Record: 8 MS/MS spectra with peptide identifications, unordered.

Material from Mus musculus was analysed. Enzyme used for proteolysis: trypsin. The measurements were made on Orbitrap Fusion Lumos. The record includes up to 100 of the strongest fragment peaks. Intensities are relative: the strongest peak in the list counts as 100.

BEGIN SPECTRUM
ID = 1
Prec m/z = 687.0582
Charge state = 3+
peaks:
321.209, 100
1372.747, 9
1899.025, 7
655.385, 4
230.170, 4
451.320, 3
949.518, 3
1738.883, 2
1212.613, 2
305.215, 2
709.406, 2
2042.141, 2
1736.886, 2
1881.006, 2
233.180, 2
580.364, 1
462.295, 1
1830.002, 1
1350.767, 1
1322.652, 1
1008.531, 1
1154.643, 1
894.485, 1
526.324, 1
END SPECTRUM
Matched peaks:
mz,ion
451.32,y1
580.36,y2
709.41,y3
894.49,y5
1008.53,y6
1322.65,y9
462.30,b3^2+
526.32,b4^2+
1350.77,b7
305.22,tag ion
Best match: [TMTpro]-K[TMTpro]GEQNGQEEK[TMTpro]
Confidence in the match: 90%
Cleavages seen: 7 of 9
Protein match: Mothers against decapentaplegic homolog 3 (Smad3, Q8BUN5)
Order not fixed by the main ion series: G2-E3, G6-Q7

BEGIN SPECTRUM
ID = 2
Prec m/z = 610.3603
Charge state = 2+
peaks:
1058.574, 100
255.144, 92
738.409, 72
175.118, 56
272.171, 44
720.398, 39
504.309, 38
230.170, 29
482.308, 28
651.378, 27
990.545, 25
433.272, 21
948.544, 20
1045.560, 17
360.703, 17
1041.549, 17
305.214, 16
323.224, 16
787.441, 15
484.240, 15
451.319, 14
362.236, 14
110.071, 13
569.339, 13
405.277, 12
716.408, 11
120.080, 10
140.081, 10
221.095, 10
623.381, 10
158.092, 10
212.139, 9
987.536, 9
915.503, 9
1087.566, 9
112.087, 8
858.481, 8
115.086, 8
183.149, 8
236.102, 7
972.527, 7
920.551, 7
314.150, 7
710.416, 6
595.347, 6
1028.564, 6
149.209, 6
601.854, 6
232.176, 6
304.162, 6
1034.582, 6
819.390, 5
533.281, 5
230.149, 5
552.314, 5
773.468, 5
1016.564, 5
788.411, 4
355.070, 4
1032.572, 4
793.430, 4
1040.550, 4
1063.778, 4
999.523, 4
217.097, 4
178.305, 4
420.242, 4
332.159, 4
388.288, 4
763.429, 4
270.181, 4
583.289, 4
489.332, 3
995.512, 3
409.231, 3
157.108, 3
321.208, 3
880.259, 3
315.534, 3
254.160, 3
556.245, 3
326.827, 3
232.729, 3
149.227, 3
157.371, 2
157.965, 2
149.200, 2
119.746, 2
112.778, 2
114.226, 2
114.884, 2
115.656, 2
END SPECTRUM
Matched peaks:
mz,ion
175.12,y1
272.17,y2
482.31,y4
569.34,y5
716.41,y6
787.44,y7
858.48,y8
362.24,b1
433.27,b2
504.31,b3
651.38,b4
738.41,b5
948.54,b7
157.11,y1-H2O
158.09,y1-NH3
254.16,y2-H2O
255.14,y2-NH3
552.31,y5-NH3
720.40,b5-H2O
405.28,a2
623.38,a4
710.42,a5
920.55,a7
314.15,internal FSP-H2O
332.16,internal FSP
112.09,R-NH3 immonium
120.08,F immonium
305.21,tag ion
Best match: [TMTpro]-GAAFSPIPR
Confidence in the match: 99%
Cleavages seen: 7 of 8
Order not fixed by the main ion series: P6-I7

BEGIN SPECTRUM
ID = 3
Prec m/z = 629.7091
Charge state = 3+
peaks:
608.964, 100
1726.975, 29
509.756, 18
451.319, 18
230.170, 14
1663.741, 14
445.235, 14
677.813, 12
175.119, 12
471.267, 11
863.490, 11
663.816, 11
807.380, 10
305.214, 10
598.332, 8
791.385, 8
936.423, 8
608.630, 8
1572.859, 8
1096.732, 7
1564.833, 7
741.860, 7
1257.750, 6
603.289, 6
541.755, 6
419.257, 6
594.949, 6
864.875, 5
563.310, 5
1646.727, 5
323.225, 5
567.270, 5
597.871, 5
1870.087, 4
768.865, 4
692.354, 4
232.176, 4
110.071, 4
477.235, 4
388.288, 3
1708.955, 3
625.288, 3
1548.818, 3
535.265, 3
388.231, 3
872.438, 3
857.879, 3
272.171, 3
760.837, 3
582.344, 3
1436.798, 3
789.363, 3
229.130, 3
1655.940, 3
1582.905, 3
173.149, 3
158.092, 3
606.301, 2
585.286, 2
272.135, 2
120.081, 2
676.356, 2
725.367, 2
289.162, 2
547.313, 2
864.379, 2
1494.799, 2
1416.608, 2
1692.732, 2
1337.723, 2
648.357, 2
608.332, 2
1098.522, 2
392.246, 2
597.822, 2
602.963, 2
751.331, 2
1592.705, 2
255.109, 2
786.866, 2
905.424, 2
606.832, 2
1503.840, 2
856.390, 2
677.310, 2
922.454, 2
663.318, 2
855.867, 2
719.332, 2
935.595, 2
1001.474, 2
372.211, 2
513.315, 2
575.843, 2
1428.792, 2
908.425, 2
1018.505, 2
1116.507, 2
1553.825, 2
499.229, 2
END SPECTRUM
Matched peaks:
mz,ion
451.32,y1
1096.73,y4
419.26,b1
547.31,b2
676.36,b3
791.39,b4
905.42,b5
1337.72,b6
1436.80,b7
597.87,y5-NH3^2+
648.36,a3
305.21,tag ion
Best match: [TMTpro]-NQEDNK[TMTpro]VK[TMTpro]
Confidence in the match: 90%
Cleavages seen: 7 of 7
Protein match: Leucine zipper protein 1 (Luzp1, Q8R4U7)
Order not fixed by the main ion series: none

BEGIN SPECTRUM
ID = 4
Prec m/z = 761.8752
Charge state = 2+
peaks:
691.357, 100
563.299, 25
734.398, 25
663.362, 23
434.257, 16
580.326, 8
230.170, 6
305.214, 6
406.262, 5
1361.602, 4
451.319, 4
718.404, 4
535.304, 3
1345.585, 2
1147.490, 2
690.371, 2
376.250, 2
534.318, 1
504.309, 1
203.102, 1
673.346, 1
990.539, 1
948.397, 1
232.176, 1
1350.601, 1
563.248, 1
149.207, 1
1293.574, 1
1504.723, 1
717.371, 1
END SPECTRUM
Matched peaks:
mz,ion
203.10,y2
948.40,y9
1147.49,y11
376.25,b1
504.31,b2
305.21,tag ion
Best match: [+304.2071]-AQAGANTRPC[+45.9877]PS
Confidence in the match: 90%
Protein match: Basement membrane-specific heparan sulfate proteoglycan core protein (Hspg2, Q05793)

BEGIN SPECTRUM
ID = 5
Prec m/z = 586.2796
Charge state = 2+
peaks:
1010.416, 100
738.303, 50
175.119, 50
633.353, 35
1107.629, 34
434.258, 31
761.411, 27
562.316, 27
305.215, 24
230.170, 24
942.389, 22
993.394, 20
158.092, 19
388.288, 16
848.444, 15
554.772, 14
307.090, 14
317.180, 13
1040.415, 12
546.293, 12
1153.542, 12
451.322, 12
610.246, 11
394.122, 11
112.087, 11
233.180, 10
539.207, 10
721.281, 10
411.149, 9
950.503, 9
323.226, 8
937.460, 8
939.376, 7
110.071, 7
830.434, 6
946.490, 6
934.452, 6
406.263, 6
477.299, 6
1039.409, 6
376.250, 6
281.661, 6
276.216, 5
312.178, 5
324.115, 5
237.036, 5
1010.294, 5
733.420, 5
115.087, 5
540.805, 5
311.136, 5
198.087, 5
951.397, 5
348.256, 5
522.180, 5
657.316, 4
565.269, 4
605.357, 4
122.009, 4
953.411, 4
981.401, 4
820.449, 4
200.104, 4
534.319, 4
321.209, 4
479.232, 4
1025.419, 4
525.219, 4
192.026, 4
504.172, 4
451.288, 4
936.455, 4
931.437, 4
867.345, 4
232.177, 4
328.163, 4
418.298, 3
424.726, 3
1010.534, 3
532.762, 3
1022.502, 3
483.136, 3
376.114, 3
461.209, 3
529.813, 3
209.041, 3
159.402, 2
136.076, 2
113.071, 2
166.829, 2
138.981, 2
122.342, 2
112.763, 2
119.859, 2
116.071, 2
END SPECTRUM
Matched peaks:
mz,ion
175.12,y1
324.12,y2
411.15,y3
539.21,y4
610.25,y5
738.30,y6
434.26,b1
562.32,b2
633.35,b3
761.41,b4
848.44,b5
158.09,y1-NH3
307.09,y2-NH3
394.12,y3-NH3
522.18,y4-NH3
721.28,y6-NH3
830.43,b5-H2O
406.26,a1
534.32,a2
605.36,a3
733.42,a4
820.45,a5
328.16,internal QAQ
112.09,R-NH3 immonium
305.22,tag ion
Best match: [+304.2071]-EQAQSC[+45.9877]R
Confidence in the match: 90%
Protein match: Spectrin alpha chain, non-erythrocytic 1 (Sptan1, P16546)

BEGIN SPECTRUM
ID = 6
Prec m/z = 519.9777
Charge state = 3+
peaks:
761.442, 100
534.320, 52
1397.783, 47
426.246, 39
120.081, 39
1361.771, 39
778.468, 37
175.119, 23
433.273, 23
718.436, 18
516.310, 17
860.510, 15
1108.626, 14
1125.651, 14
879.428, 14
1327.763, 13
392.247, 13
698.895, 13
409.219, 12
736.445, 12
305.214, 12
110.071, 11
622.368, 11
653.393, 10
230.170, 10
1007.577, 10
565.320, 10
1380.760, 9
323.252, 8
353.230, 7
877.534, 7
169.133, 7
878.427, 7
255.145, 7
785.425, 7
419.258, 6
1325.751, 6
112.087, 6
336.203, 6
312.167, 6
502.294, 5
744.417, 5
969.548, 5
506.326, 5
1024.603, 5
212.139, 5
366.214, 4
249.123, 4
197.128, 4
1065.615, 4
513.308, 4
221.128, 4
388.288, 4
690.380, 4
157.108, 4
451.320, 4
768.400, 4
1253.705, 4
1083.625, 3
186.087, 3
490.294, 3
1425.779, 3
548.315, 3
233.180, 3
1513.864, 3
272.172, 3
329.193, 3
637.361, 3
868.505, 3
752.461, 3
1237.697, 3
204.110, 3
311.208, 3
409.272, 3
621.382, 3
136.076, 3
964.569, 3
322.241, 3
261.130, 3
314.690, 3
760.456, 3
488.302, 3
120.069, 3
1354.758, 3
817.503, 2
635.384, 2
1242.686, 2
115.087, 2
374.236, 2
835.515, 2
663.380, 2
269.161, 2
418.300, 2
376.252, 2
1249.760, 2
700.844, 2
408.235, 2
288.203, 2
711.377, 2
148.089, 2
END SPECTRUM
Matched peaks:
mz,ion
175.12,y1
272.17,y2
329.19,y3
426.25,y4
778.47,y7
877.53,y8
1024.60,y9
1125.65,y10
433.27,b1
534.32,b2
157.11,y1-H2O
255.15,y2-NH3
312.17,y3-NH3
408.24,y4-H2O
409.22,y4-NH3
565.32,y5-NH3
761.44,y7-NH3
860.51,y8-NH3
1007.58,y9-NH3
1108.63,y10-NH3
516.31,b2-H2O
663.38,b3-H2O
506.33,a2
653.39,a3
169.13,internal VP-CO
197.13,internal VP
221.13,internal TF-CO
249.12,internal TF
353.23,internal PVR
112.09,R-NH3 immonium
120.08,F immonium
305.21,tag ion
Best match: [TMTpro]-QTFVPVRPGPR
Confidence in the match: 99%
Cleavages seen: 8 of 10
Protein match: Protein-glutamine gamma-glutamyltransferase K (Tgm1, Q9JLF6)
Order not fixed by the main ion series: P5-R7

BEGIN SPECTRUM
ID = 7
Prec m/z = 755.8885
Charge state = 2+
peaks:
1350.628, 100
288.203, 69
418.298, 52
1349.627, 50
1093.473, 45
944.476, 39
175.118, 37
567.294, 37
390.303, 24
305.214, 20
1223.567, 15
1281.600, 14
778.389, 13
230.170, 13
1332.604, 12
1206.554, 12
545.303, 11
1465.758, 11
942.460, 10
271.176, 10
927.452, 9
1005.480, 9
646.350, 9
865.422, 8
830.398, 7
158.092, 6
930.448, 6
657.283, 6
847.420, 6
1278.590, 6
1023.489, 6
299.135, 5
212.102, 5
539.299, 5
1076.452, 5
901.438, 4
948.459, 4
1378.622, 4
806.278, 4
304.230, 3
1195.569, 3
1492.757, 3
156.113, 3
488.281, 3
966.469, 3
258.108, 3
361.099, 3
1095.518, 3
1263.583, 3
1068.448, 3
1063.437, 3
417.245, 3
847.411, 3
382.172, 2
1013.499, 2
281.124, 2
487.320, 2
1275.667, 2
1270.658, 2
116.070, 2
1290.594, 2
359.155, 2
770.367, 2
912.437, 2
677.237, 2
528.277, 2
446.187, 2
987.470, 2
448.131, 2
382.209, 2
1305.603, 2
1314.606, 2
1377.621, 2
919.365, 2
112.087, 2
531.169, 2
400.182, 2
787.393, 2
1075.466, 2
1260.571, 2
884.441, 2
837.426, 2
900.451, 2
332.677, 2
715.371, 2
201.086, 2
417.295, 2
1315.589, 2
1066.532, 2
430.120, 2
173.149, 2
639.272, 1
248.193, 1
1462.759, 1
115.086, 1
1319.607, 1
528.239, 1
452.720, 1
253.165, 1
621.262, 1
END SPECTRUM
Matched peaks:
mz,ion
175.12,y1
288.20,y2
417.25,y3
488.28,y4
545.30,y5
646.35,y6
847.42,y8
944.48,y9
1093.47,y10
418.30,b1
567.29,b2
778.39,b4
865.42,b5
966.47,b6
1023.49,b7
1223.57,b9
158.09,y1-NH3
271.18,y2-NH3
528.28,y5-NH3
715.37,y7-H2O
830.40,y8-NH3
927.45,y9-NH3
1075.47,y10-H2O
1076.45,y10-NH3
847.41,b5-H2O
948.46,b6-H2O
1005.48,b7-H2O
390.30,a1
539.30,a2
837.43,a5
1195.57,a9
201.09,internal AE
212.10,internal PN
258.11,internal GAE
281.12,internal PNS-H2O
299.14,internal PNS
359.16,internal TGAE
361.10,internal C[+45.9877]PN
400.18,internal PNST
448.13,internal C[+45.9877]PNS
528.24,internal PNSTGA
112.09,R-NH3 immonium
305.21,tag ion
Best match: [+304.2071]-LC[+45.9877]PNSTGAEIR
Confidence in the match: 90%
Protein match: 26S proteasome regulatory subunit 7 (Psmc2, P46471)

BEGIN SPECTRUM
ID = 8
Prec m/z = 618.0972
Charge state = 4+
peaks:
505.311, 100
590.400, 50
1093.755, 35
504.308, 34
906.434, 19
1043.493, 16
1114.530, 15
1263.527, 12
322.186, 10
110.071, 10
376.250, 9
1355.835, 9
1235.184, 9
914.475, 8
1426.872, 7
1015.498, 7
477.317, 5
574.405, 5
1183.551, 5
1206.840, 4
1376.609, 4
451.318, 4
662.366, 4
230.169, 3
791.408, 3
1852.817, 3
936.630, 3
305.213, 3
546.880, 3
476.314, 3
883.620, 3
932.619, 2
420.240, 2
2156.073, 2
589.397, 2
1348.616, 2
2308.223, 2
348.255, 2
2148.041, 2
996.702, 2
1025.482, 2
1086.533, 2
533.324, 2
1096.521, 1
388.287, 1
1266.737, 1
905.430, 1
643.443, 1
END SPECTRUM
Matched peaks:
mz,ion
451.32,y1
883.62,y2
996.70,y3
1093.76,y4
1206.84,y5
1355.84,y6
1426.87,y7
420.24,b1
533.32,b2
662.37,b3
791.41,b4
906.43,b5
1043.49,b6
1114.53,b7
1263.53,b8
1376.61,b9
1025.48,b6-H2O
1096.52,b7-H2O
1015.50,a6
1086.53,a7
1348.62,a9
1235.18,parent^2+
643.44,internal PIK[+304.2071]
110.07,H immonium
305.21,tag ion
Best match: [+304.2071]-DLEEDHAC[+45.9877]IPIK[+304.2071]K[+304.2071]
Confidence in the match: 90%
Protein match: Elongation factor 2 (Eef2, P58252)